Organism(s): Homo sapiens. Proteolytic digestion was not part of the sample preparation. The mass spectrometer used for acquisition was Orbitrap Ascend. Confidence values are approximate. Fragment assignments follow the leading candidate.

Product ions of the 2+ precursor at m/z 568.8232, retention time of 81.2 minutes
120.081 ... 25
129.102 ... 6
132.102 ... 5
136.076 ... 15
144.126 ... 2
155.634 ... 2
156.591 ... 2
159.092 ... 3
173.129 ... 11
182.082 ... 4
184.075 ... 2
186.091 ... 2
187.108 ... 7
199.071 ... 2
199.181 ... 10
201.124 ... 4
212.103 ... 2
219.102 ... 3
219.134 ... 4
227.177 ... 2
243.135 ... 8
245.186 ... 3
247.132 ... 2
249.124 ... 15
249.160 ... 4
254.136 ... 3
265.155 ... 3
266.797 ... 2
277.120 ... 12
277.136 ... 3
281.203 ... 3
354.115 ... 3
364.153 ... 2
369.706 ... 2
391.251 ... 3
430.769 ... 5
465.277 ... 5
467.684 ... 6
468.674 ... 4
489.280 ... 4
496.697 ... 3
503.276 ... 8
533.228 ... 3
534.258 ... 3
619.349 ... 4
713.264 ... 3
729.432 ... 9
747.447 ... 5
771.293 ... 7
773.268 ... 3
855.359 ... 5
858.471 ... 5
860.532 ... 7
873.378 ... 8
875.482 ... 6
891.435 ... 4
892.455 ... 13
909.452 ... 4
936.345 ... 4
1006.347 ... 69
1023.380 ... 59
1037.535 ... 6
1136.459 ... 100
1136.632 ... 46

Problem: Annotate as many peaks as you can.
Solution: {"132.102": "y1", "245.186": "y2", "619.349": "y5", "747.447": "y6", "860.532": "y7", "430.769": "y7^2", "277.120": "b2", "892.455": "b7", "503.276": "b8^2", "227.177": "y2-H2O", "729.432": "y6-H2O", "249.124": "a2", "120.081": "imm(F)"}

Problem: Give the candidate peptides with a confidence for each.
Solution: FEIKDKMLI
ID confidence: 99%

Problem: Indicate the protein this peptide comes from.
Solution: 1-acyl-sn-glycerol-3-phosphate acyltransferase epsilon (AGPAT5, Q9NUQ2), residues 285 to 293.

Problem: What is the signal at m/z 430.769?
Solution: It is y7^2 at m/z 430.769: the last 7 residues (IKDKMLI), charge 2+.

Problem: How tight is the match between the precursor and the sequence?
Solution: Calc. m/z 568.8228, error +0.6 ppm.